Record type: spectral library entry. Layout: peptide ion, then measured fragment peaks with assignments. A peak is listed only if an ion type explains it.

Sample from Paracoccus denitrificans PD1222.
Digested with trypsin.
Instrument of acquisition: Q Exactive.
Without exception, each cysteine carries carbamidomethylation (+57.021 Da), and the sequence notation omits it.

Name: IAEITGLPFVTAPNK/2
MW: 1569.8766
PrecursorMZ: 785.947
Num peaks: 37
120.0812 298 immonium F
131.0818 91 int TG-CO
143.1179 63 int GL-CO
157.1338 336 a2
159.0767 153 int TG
171.1132 56 int GL
185.1288 899 b2
197.1285 107 int IT-H2O
201.0871 219 int AE
201.1239 67 int VT
212.1033 84 int PN
215.1393 244 int IT
243.1338 80 int EI
245.1291 102 int PF
261.1560 59 y2
272.1596 123 int ITG
286.1764 120 a3
314.1713 935 b3
341.1829 66 y3-NH3
344.1977 135 int PFV
358.2088 672 y3
385.2473 64 int ITGL
401.2052 64 int EITG
415.2209 106 int AEIT
429.2459 233 y4
437.2469 69 y8²⁺
516.2843 147 int PFVTA
530.2941 234 y5
557.3343 80 a6
567.3117 86 b6-H2O
585.3260 183 b6
629.3658 95 y6
873.4842 999 y8
986.5724 90 y9
1043.5892 380 y10
1144.6367 519 y11
1257.7234 112 y12
P(correct): 0.99

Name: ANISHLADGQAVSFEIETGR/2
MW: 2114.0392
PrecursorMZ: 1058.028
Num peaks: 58
169.0613 32 b2-NH3
175.1192 78 y1
186.0875 263 b2
197.1033 48 int SH-CO
223.1559 72 int HL-CO
225.0986 150 int SH
228.1347 35 int NI
232.1401 72 y2
251.1505 127 int HL
299.1718 94 b3
333.1885 282 y3
338.1821 157 int ISH
368.1954 47 b4-H2O
386.2052 66 b4
409.2231 50 int SHLA
437.2155 64 int HLAD
462.2307 182 y4
495.2682 269 a5
505.2524 349 b5-H2O
523.2629 520 b5
575.3157 207 y5
608.3521 259 a6
618.3350 52 b6-H2O
619.3257 75 b6-NH3
636.3466 654 b6
679.3892 34 a7
689.3723 39 b7-H2O
704.3579 125 y6
707.3836 290 b7
822.4105 380 b8
851.4283 120 y7
856.4262 31 y16-H2O²⁺
865.4297 254 y16²⁺
879.4324 71 b9
908.9460 164 y17²⁺
938.4579 414 y8
965.4928 37 y18²⁺
1007.4915 138 b10
1037.5277 210 y9
1049.0251 124 p-H2O²⁺
1078.5294 149 b11
1108.5636 274 y10
1177.6000 161 b12
1236.6204 89 y11
1276.6206 33 y12-NH3
1293.6448 700 y12
1393.6752 32 b14-H2O
1408.6700 456 y13
1411.7106 40 b14
1461.6998 38 y14-H2O
1462.6995 39 y14-H2O+i
1479.7092 999 y14
1540.7341 62 b15
1592.7937 530 y15
1653.8325 42 b16
1729.8473 118 y16
1782.8678 40 b17
1816.8868 80 y17
P(correct): 0.99

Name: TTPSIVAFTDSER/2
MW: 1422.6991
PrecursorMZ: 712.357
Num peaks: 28
120.0811 41 immonium F
173.1268 28 int SI-CO
175.1062 319 a2
175.1187 87 y1
185.0923 592 b2-H2O
185.1652 158 int IV-CO
201.1218 28 int SI
203.1028 244 b2
213.1600 75 int IV
280.1659 479 int PSI-H2O
282.1435 31 b3-H2O
298.1765 523 int PSI
369.1769 56 b4-H2O
391.1940 225 y3
397.2451 215 int PSIV
468.2828 85 int PSIVA
482.2607 68 b5-H2O
506.2206 77 y4
602.3010 21 y11-H2O²⁺
607.2681 233 y5
611.3096 225 y11²⁺
615.3535 24 int PSIVAF
754.3369 557 y6
825.3738 999 y7
924.4427 908 y8
1037.5278 232 y9
1124.5596 271 y10
1221.6130 429 y11
P(correct): 0.99

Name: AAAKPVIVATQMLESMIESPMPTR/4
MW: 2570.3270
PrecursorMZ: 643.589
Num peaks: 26
215.1407 86 int LE-CO
217.1374 161 int ML-CO
230.1138 123 int TQ
243.1342 171 int LE
245.1312 106 int ML
301.1575 153 y5²⁺
330.1657 113 int LES
344.6761 110 y6²⁺
356.1955 82 y3-NH3
373.2205 728 y3
452.7854 170 b10-H2O²⁺
461.7921 83 b10²⁺
504.2613 145 y4
516.8153 96 b11-H2O²⁺
538.3332 127 b6
591.3338 102 b12²⁺
601.3157 999 y5
651.4265 658 b7
688.3477 914 y6
750.4872 313 b8
799.3845 111 y7-H2O
800.3751 98 y7-NH3
817.3912 998 y7
821.5244 390 b9
930.4722 292 y8
1148.5492 119 y10
P(correct): 0.99